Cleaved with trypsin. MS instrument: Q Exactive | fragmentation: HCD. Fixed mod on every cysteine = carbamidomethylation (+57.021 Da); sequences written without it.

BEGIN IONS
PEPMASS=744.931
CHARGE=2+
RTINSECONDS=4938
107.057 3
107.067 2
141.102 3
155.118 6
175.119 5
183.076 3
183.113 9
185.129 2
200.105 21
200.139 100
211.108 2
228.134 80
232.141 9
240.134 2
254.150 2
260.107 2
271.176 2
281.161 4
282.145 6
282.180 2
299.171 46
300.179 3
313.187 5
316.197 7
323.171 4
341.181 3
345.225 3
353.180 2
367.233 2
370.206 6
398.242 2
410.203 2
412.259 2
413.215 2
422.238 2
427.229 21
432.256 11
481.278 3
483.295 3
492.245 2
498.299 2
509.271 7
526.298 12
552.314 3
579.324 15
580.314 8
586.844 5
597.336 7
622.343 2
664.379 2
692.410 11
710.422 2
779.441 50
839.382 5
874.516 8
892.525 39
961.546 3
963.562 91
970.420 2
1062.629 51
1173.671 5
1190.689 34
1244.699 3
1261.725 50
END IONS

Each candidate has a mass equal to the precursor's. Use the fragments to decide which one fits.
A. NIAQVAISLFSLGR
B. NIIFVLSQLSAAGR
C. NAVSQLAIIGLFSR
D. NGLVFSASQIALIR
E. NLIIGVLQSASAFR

Answer: A (NIAQVAISLFSLGR). Tally of matched b and y ions: 18 for A, 4 for B, 3 for C, 1 for D and 3 for E.

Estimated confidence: confident
Identified fragments: 175.119 [y1]; 232.141 [y2]; 345.225 [y3]; 432.256 [y4]; 579.324 [y5]; 692.410 [y6]; 779.441 [y7]; 892.525 [y8]; 963.562 [y9]; 1062.629 [y10]; 1190.689 [y11]; 1261.725 [y12]; 228.134 [b2]; 299.171 [b3]; 427.229 [b4]; 526.298 [b5]; 597.336 [b6]; 710.422 [b7]; 874.516 [y8-H2O]; 1173.671 [y11-NH3]; 586.844 [y11-H2O²⁺]; 1244.699 [y12-NH3]; 211.108 [b2-NH3]; 281.161 [b3-H2O]; 282.145 [b3-NH3]; 410.203 [b4-NH3]; 509.271 [b5-NH3]; 580.314 [b6-NH3]; 200.139 [a2]; 271.176 [a3]; 185.129 [int IA]; 313.187 [int IAQ]; 370.206 [int AQVA]